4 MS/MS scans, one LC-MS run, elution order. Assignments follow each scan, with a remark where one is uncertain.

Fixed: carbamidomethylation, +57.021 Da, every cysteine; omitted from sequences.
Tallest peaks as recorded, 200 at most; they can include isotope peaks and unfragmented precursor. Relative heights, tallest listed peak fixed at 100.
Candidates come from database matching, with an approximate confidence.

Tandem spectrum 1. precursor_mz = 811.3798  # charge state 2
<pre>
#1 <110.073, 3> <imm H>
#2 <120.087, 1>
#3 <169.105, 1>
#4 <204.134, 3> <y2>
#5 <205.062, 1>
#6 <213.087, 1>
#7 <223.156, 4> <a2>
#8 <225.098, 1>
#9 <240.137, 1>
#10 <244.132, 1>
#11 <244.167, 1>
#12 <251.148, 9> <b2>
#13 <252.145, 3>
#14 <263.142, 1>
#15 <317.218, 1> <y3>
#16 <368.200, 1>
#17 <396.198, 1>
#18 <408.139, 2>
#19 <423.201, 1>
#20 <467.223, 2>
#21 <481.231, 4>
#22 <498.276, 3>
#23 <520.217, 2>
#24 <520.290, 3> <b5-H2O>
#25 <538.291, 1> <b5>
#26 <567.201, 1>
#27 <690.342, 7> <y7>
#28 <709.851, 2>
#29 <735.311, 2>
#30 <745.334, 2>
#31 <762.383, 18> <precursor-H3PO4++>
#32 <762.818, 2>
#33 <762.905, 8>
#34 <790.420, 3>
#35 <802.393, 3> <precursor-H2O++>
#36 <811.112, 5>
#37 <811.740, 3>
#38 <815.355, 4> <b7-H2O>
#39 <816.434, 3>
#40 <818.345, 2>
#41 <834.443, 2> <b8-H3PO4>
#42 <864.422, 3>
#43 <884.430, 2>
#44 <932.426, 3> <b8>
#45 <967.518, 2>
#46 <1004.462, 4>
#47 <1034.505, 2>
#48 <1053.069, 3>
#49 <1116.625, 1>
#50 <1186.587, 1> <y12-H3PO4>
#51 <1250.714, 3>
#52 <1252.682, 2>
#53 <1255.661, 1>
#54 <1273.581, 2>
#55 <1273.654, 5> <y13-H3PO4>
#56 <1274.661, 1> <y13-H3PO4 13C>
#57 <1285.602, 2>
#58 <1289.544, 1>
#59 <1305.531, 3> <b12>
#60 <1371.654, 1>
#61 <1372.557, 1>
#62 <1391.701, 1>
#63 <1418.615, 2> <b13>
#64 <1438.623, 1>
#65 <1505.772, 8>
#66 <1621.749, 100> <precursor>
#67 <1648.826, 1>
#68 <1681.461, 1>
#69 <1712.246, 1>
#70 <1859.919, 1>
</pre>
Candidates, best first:
- HLSSLS(+79.97)QVGNSDIGK	more likely than not
- HLSS(+79.97)LSQVGNSDIGK	less likely
- HLS(+79.97)SLSQVGNSDIGK	less likely
These differ only in where the modification sits.
Precursor neutral mass: 1620.745 Da

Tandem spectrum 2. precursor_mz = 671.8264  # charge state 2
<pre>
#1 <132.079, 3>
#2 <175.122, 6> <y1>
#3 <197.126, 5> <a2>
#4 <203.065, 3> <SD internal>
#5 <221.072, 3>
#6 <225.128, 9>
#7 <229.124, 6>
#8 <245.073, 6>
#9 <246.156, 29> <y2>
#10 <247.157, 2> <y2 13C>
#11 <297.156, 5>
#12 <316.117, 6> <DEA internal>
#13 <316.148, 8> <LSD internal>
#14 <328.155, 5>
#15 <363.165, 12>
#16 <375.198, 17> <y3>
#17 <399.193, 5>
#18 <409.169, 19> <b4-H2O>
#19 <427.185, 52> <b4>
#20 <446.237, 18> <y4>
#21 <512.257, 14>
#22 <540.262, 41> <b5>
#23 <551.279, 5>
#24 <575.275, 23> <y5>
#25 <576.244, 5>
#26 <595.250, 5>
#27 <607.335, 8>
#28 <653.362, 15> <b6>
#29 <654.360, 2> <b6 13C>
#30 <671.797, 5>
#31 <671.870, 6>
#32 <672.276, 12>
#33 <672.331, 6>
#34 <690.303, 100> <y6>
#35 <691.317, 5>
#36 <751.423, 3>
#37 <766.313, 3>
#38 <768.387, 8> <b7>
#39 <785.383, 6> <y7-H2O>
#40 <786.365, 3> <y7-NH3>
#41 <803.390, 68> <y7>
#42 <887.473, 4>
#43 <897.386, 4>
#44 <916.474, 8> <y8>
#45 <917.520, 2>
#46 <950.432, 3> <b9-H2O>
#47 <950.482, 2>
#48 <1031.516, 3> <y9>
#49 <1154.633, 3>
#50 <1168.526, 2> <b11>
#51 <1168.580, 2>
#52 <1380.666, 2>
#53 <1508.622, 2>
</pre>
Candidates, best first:
- (-17.03)-QLSDLLDEAEAR	almost certain
Elemental formula: C56H91N15O23
Precursor neutral mass: 1341.638 Da
Stretches of unproven order: Q1-S3

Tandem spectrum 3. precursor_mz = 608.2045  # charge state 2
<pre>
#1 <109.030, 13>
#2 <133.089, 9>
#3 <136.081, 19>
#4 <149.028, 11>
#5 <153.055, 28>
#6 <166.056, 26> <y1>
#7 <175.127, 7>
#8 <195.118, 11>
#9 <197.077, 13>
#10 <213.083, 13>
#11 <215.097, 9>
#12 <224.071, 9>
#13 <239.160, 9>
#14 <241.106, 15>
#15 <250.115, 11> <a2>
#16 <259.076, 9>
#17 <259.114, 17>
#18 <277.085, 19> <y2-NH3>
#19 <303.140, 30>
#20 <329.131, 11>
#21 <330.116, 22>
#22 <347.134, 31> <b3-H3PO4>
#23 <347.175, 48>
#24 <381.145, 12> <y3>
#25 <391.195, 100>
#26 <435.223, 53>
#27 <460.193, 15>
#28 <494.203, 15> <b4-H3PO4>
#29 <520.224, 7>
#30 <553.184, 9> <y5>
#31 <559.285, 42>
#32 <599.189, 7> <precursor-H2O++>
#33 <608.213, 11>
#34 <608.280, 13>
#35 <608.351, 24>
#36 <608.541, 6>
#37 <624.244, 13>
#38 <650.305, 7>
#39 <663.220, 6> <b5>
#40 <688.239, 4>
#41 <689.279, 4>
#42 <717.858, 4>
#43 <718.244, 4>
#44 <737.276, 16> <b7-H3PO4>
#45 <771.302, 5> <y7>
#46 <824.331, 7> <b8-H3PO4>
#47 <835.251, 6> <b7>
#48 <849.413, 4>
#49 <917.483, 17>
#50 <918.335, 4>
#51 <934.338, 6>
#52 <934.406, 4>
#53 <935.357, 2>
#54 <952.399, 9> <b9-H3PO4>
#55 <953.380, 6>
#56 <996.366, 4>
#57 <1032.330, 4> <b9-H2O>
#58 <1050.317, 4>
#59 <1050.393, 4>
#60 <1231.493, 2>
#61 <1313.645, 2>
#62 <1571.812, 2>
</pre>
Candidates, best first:
- NYS(+79.97)FAGDSQM(+15.99)	almost certain
Elemental formula: C47H67N12O22PS
Precursor neutral mass: 1214.394 Da
Stretches of unproven order: N1-S3, F4-A5, G6-D7, S8-Q9

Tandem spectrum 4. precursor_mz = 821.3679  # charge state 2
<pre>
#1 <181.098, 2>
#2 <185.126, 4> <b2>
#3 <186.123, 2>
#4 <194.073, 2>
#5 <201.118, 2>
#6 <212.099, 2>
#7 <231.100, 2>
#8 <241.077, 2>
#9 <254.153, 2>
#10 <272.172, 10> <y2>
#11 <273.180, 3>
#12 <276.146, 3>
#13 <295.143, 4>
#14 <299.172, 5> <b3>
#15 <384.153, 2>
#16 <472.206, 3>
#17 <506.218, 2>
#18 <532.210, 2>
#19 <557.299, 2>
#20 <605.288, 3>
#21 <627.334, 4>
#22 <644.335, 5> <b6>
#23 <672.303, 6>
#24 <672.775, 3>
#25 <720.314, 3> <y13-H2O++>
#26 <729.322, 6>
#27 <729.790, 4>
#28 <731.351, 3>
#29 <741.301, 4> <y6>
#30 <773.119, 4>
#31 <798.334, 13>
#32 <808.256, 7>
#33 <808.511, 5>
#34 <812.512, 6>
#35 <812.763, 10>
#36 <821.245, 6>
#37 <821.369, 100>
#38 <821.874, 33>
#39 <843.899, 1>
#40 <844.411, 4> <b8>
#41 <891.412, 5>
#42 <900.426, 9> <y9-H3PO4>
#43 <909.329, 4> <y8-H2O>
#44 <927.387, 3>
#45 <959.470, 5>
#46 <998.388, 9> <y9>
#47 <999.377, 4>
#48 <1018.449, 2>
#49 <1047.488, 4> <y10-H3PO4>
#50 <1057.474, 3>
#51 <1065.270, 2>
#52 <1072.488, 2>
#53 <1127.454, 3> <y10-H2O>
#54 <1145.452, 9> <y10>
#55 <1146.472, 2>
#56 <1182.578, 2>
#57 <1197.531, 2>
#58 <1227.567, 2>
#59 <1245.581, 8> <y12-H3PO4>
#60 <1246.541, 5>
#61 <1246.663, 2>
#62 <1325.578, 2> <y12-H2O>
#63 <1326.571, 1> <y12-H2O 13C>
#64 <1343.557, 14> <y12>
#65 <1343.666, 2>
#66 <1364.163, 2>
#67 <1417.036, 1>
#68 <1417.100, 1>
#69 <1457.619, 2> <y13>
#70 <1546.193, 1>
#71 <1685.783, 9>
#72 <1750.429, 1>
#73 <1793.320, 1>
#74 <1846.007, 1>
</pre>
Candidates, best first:
- AINPTFAEGSQSS(+79.97)PR	more likely than not
- AINPTFAEGS(+79.97)QSSPR	less likely
- AINPTFAEGSQS(+79.97)SPR	less likely
These differ only in where the modification sits.
Precursor neutral mass: 1640.721 Da

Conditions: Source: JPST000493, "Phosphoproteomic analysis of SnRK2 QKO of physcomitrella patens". Phosphopeptide analysis by LC-MS/MS on a TripleTOF 5600; identification with Mascot and label-free quantification with Skyline. Sample conditions: organism: Physcomitrella patens. Proteins were subjected to digestion with trypsin. Acquisition instrument: TripleTOF 5600.